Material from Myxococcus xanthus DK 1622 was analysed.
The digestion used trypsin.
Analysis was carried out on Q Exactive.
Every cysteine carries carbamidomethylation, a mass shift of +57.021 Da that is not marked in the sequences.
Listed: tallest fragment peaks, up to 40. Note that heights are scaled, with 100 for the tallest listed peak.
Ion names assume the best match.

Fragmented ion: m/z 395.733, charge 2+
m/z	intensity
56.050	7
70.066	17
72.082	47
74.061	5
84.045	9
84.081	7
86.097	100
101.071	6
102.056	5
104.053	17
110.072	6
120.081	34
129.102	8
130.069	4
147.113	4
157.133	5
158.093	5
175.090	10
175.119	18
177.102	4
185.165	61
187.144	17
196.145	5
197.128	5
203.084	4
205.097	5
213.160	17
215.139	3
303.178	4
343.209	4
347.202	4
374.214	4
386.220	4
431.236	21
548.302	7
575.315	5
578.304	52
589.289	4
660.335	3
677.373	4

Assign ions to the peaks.
175.119,y1
303.178,y3
374.214,y4
431.236,y5
578.304,y6
677.373,y7
213.160,b2
158.093,y1-NH3
185.165,a2
177.102,int. FG-CO
205.097,int. FG
72.082,imm. V
86.097,imm. L/I
120.081,imm. F

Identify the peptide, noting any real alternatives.
LVFGAGAR
Probability: 99%